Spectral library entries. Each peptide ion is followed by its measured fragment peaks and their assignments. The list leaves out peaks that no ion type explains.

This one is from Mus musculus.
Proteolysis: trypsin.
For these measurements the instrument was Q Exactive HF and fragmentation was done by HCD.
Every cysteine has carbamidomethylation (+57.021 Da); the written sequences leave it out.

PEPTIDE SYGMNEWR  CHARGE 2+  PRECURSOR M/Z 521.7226
- 136.075 : 432 Imm-Y
- 158.092 : 63 y1-NH3
- 159.092 : 57 Imm-W
- 175.119 : 310 y1
- 223.107 : 999 a2
- 226.081 : 59 int(NE-H2O)
- 244.092 : 82 int(NE)
- 251.102 : 97 b2
- 308.124 : 95 b3
- 361.198 : 169 y2
- 604.281 : 159 y4
- 735.321 : 85 y5
- 792.344 : 687 y6
Certainty: 99%

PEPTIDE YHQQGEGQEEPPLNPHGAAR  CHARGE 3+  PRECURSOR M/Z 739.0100
- 136.075 : 719 Imm-Y
- 175.119 : 355 y1
- 273.134 : 332 a2
- 301.129 : 604 b2
- 374.214 : 258 y4
- 429.189 : 315 b3
- 515.282 : 999 y10(2+)
- 608.326 : 604 y6
- 722.365 : 356 y7
- 743.313 : 263 b6
- 928.394 : 287 b8
- 932.503 : 569 y9
- 1029.561 : 872 y10
- 1186.477 : 392 b10
Certainty: 99%

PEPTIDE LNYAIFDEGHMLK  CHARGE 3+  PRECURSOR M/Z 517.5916
- 120.081 : 999 Imm-F
- 129.102 : 429 y1-H2O
- 130.086 : 310 y1-NH3
- 136.075 : 772 Imm-Y
- 147.112 : 485 y1
- 200.139 : 120 a2
- 207.112 : 297 int(YA-CO)
- 211.107 : 200 b2-NH3
- 228.133 : 366 b2
- 235.106 : 334 int(YA)
- 250.118 : 222 int(NY-CO)
- 260.195 : 136 y2
- 278.113 : 211 int(NY)
- 349.149 : 198 int(NYA)
- 439.154 : 147 int(DEGH)
- 585.318 : 125 y5
- 714.358 : 176 y6
- 829.379 : 339 y7
- 976.449 : 405 y8
Certainty: 99%